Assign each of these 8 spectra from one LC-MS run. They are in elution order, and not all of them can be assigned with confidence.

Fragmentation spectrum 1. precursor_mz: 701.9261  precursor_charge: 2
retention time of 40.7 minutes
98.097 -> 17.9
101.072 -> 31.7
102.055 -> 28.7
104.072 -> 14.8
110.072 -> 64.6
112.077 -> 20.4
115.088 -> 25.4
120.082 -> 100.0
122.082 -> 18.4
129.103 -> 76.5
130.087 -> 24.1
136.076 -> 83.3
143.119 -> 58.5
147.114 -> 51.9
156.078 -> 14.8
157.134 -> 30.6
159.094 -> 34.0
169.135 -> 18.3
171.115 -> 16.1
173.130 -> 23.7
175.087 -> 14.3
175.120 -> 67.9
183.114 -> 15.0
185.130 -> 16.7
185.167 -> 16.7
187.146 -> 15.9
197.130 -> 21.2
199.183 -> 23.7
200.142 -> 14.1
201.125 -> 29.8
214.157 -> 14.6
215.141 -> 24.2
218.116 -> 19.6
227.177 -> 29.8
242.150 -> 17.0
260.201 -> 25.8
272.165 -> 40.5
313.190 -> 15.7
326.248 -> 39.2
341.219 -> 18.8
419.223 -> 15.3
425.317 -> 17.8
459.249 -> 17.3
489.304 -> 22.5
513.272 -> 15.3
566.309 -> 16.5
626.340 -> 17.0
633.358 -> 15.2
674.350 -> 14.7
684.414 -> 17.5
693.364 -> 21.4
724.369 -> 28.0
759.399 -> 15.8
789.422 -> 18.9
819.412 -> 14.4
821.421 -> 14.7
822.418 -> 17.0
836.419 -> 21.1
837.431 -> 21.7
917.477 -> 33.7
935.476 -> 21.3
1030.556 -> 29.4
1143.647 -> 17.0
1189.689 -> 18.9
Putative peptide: not identified

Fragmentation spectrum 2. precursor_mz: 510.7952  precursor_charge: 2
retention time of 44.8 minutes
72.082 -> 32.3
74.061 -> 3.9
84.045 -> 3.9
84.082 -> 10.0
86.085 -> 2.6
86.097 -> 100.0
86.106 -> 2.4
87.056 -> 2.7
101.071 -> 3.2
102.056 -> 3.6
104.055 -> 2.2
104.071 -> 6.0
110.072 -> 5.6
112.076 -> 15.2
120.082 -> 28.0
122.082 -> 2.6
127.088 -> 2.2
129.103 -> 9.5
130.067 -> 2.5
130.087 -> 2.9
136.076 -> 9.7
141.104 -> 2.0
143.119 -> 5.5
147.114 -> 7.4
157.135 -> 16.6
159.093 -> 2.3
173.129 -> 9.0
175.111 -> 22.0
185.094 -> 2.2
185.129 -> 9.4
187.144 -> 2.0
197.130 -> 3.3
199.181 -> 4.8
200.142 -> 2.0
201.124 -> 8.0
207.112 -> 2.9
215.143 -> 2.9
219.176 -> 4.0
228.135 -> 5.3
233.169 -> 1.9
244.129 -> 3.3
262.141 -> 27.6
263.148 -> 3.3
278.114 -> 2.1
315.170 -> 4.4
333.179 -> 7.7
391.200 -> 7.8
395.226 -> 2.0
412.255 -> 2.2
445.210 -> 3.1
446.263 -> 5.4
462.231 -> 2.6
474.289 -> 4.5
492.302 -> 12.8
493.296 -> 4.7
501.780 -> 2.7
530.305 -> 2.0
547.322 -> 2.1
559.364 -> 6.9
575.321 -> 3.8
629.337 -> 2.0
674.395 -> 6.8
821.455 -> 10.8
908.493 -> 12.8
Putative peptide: AILNYIASK[+27.9949]
ID confidence: possible, 55%
Runners-up: AILNYIAS[+27.9949]K (unlikely, 35%)
Identified fragments for the first candidate:
175.111  y1
262.141  y2
333.179  y3
446.263  y4
185.129  b2
412.255  b4
575.321  b5
244.129  y2-H2O
315.170  y3-H2O
395.226  b4-NH3
157.135  a2
547.322  a5
228.135  int LN
278.114  int NY
391.200  int LNY
86.097  Imm-L/I
87.056  Imm-N
136.076  Imm-Y

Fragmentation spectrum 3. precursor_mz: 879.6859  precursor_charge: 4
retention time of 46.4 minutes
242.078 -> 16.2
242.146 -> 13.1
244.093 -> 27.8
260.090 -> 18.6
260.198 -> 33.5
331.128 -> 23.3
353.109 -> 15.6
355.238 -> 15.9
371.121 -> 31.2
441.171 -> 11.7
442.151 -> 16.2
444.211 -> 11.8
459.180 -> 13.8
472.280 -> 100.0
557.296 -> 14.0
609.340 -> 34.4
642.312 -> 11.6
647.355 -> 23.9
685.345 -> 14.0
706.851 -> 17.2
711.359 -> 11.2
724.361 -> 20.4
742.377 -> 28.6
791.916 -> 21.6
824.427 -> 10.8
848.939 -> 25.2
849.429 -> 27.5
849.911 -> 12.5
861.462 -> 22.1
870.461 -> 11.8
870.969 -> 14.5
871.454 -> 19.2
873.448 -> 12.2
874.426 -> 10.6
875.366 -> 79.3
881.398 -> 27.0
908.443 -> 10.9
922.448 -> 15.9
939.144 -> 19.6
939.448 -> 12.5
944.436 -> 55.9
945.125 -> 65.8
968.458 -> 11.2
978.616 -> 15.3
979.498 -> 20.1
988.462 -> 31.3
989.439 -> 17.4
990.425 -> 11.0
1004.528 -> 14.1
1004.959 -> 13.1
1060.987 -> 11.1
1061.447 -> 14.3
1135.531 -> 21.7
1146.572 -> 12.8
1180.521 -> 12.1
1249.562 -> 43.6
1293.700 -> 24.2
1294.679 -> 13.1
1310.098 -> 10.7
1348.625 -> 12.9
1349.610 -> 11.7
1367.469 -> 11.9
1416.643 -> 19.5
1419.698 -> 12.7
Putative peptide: LLQDSGAPDGTLNIIHGQHEAVNFIC[+47.9847]DHPDIK
ID confidence: possible, 40%
Identified fragments:
260.198  y2
472.280  y4
609.340  y5
724.361  y6
875.366  y7
988.462  y8
1135.531  y9
1249.562  y10
1348.625  y11
1060.987  y18++
944.436  y25+++
355.238  b3
557.296  b5
685.345  b7
242.078  int DSG-H2O
260.090  int DSG
331.128  int QDS
444.211  int LQDS

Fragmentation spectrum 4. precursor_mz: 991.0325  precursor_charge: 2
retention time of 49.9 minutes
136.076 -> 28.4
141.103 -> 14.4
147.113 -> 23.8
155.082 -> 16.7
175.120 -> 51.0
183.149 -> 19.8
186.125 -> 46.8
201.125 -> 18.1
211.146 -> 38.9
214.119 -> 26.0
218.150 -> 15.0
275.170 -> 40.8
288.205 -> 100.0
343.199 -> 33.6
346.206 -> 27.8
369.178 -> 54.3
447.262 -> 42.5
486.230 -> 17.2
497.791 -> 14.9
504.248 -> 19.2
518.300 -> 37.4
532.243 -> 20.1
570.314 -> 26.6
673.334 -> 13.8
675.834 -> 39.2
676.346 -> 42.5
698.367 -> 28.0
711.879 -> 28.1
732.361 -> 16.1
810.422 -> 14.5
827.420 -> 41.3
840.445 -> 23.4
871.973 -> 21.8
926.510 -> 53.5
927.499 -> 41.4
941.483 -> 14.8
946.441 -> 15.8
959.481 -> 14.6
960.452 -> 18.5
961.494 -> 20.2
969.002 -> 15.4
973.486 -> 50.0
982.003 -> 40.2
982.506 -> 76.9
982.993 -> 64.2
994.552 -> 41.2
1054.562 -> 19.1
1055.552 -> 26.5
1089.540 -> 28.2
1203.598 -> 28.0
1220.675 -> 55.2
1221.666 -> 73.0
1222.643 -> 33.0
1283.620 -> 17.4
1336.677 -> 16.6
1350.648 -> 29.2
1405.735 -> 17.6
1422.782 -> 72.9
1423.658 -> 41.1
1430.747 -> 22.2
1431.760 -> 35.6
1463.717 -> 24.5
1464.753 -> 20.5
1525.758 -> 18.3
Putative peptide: AK[+28.0313]DINQEVYNFLATAGAK
ID confidence: likely, 80%
Identified fragments:
147.113  y1
218.150  y2
275.170  y3
346.206  y4
447.262  y5
518.300  y6
1055.552  y10
1525.758  y14
343.199  b3
570.314  b5
827.420  b7
926.510  b8
1089.540  b9
1203.598  b10
1350.648  b11
675.834  b11++
201.125  y2-NH3
211.146  b2-NH3
982.003  precursor-H2O++
982.506  precursor-NH3++
136.076  Imm-Y

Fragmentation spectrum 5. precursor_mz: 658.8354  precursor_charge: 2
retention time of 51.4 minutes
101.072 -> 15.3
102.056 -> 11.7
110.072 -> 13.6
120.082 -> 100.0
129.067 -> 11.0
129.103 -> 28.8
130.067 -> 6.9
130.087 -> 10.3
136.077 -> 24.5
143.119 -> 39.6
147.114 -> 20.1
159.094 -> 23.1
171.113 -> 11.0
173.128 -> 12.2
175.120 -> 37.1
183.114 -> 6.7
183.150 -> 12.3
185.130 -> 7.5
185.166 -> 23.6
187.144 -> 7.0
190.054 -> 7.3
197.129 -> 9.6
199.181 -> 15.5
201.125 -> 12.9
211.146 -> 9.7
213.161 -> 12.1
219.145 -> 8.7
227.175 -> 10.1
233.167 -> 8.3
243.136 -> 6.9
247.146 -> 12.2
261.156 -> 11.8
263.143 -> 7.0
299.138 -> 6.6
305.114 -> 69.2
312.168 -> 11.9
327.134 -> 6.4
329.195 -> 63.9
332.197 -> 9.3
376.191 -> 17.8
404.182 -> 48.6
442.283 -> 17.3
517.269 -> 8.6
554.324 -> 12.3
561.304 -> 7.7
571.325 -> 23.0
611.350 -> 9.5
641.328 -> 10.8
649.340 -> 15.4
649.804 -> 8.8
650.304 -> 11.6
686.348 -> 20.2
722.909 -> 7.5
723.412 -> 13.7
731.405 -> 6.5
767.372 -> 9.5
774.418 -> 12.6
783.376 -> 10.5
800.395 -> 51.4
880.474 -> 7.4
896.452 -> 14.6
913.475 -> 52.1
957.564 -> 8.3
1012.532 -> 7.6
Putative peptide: [+27.9949]-EFVLNDELPGR
ID confidence: probable, 90%
Elemental formula: C58H89N15O20
Identified fragments:
175.120  y1
329.195  y3
442.283  y4
571.325  y5
686.348  y6
800.395  y7
913.475  y8
1012.532  y9
305.114  b2
404.182  b3
517.269  b4
312.168  y3-NH3
783.376  y7-NH3
896.452  y8-NH3
376.191  a3
183.150  int LP-CO
185.166  int VL-CO
211.146  int LP
213.161  int VL
243.136  int EL
247.146  int FV
102.056  Imm-E
120.082  Imm-F

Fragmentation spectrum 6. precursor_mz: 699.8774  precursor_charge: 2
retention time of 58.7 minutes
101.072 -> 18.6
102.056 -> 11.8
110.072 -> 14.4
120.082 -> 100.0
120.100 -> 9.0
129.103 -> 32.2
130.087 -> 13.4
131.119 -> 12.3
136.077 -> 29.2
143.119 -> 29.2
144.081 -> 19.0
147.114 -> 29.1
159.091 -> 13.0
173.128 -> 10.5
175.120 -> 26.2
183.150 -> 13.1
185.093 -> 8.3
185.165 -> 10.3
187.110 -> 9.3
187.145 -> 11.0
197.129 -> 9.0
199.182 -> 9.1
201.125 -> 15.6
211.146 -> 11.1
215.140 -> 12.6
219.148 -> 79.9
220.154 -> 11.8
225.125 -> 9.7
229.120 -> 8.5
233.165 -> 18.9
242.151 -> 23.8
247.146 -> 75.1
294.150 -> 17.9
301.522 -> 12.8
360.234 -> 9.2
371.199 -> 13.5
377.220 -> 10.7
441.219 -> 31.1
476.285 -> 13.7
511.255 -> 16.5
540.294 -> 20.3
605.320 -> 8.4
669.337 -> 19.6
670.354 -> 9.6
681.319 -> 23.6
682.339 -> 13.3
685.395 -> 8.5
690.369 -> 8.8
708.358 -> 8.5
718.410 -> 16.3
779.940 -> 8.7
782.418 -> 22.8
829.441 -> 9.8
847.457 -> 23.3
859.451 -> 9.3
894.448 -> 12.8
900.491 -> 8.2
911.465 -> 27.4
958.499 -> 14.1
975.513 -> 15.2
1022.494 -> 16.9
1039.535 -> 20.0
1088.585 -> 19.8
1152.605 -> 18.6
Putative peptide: VFLQQ[+0.9840]LEVFM[+15.9949]K
ID confidence: confident, 98%
Elemental formula: C66H103N13O18S
Identified fragments:
147.114  y1
294.150  y2
441.219  y3
540.294  y4
669.337  y5
782.418  y6
911.465  y7
1152.605  y9
247.146  b2
360.234  b3
859.451  b7
129.103  y1-H2O
130.087  y1-NH3
377.220  y3-CH4SO
847.457  y7-CH4SO
1022.494  y8-NH3
511.255  y8-H2O++
1088.585  b9-NH3
219.148  a2
201.125  int EV-CO
229.120  int EV
242.151  int LQ
101.072  Imm-Q
102.056  Imm-E
120.082  Imm-F
220.154  a2 isotope

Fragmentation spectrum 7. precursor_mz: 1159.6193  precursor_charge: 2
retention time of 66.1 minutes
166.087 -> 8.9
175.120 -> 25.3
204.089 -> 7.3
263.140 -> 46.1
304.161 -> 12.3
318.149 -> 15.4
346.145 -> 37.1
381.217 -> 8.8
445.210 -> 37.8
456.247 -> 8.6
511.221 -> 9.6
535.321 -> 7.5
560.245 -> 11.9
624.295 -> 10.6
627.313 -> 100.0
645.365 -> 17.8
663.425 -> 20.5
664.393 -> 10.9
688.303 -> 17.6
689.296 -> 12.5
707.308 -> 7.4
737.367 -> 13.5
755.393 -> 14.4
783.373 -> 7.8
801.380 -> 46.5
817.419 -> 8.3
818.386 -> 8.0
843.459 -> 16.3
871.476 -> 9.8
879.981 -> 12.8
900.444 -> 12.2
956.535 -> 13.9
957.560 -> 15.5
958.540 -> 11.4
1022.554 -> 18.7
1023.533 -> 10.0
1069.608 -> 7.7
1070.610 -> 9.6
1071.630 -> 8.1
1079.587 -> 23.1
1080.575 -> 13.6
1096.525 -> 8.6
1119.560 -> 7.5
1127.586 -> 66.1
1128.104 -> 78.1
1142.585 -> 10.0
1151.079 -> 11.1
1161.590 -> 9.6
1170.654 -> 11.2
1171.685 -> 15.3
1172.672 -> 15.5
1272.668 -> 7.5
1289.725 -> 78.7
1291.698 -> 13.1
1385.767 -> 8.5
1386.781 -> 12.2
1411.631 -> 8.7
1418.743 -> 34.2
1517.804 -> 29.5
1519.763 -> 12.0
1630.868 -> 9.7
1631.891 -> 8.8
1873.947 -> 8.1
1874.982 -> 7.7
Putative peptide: [+27.9949]-M[+15.9949]GLVDQLVEPLGPGLKPPEER
ID confidence: probable, 85%
Elemental formula: C102H168N26O33S
Identified fragments:
175.120  y1
304.161  y2
627.313  y5
755.393  y6
1022.554  y9
1079.587  y10
1289.725  y12
645.365  y12++
1418.743  y13
1517.804  y14
879.981  y16++
346.145  b3
445.210  b4
560.245  b5
688.303  b6
801.380  b7
900.444  b8
871.476  y16-NH3++
624.295  b6-CH4SO
783.373  b7-H2O
318.149  a3
1151.079  precursor-NH3++
456.247  int LVDQ
535.321  int PLGPGL

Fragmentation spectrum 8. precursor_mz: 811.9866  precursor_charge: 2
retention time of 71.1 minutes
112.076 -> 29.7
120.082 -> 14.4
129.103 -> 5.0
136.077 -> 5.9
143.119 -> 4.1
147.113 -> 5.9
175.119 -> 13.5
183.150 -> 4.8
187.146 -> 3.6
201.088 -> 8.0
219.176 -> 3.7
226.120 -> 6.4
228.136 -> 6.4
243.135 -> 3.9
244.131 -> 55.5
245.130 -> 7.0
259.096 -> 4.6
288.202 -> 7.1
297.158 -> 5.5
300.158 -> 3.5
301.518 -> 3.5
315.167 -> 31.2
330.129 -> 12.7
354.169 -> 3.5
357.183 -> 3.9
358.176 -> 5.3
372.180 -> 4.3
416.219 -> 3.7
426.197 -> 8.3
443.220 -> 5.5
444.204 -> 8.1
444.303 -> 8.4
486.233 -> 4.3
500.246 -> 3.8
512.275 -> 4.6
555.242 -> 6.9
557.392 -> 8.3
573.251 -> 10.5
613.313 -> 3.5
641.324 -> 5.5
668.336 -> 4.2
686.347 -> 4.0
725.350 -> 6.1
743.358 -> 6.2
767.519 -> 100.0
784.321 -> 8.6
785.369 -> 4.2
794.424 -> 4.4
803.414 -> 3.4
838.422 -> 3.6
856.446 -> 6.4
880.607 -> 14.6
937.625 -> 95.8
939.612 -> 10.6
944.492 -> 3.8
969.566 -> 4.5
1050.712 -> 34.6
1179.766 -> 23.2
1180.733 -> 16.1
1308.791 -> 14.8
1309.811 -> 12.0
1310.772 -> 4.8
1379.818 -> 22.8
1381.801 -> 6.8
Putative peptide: SK[+27.9949]AEELGLPILGVLR
ID confidence: likely, 65%
Runners-up: [+27.9949]-SKAEELGLPILGVLR (unlikely, 20%)
Identified fragments for the first candidate:
175.119  y1
288.202  y2
767.519  y7
880.607  y8
937.625  y9
1050.712  y10
1179.766  y11
1308.791  y12
1379.818  y13
244.131  b2
315.167  b3
444.204  b4
573.251  b5
686.347  b6
743.358  b7
372.180  b7++
856.446  b8
226.120  b2-H2O
297.158  b3-H2O
426.197  b4-H2O
555.242  b5-H2O
668.336  b6-H2O
725.350  b7-H2O
838.422  b8-H2O
416.219  a4
201.088  int AE
228.136  int K[+27.9949]A
243.135  int EL
259.096  int EE
300.158  int ELG
330.129  int AEE

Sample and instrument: Species of origin: Homo sapiens. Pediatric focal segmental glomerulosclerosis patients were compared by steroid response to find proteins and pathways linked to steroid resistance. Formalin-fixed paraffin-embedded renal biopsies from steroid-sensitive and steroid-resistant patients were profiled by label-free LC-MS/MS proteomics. The sample: material: kidney biopsy, formalin-fixed paraffin-embedded; clinical group: focal segmental glomerulosclerosis (children). The protein sample was treated with trypsin for digestion. Measured on Q Exactive HF (HCD).